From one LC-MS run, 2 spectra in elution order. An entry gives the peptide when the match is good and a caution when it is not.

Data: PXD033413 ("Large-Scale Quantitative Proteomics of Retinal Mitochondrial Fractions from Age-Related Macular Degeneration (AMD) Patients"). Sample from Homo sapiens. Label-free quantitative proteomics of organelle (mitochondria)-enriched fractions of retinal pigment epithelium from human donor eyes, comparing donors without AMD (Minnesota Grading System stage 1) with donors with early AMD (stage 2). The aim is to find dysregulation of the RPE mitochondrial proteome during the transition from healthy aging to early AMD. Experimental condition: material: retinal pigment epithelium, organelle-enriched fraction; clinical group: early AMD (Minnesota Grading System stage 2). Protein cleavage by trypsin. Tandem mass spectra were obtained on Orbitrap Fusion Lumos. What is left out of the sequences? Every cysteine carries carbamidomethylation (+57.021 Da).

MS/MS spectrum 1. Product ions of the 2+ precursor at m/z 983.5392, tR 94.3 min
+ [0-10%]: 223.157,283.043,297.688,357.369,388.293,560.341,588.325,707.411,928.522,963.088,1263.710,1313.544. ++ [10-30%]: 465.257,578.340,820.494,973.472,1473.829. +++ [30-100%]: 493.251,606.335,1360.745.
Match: GAVGAHLPASGLDIFGDLKK (fairly high)
Elemental formula: C89H144N24O26 | Mass error: -2.3 ppm | Backbone bonds with an ion: 7 of 19 | Cleavage: one end was not made by the enzyme | Order taken from the database: G1-H6, A9-D13, G16-D17, L18-K20
Peak labels: 388.293 = y3, 560.341 = y5, 707.411 = y6, 820.494 = y7, 1263.710 = y12, 1360.745 = y13, 1473.829 = y14, 493.251 = b6, 606.335 = b7, 588.325 = b7-H2O, 465.257 = a6, 578.340 = a7

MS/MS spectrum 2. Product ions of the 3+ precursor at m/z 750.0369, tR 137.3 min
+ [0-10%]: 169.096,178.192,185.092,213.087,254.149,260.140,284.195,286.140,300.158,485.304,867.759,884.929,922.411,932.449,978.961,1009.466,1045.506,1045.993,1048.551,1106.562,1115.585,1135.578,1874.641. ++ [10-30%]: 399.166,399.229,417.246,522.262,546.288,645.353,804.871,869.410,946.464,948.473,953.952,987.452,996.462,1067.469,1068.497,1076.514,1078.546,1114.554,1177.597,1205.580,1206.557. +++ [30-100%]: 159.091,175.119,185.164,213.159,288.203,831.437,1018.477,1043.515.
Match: no confident match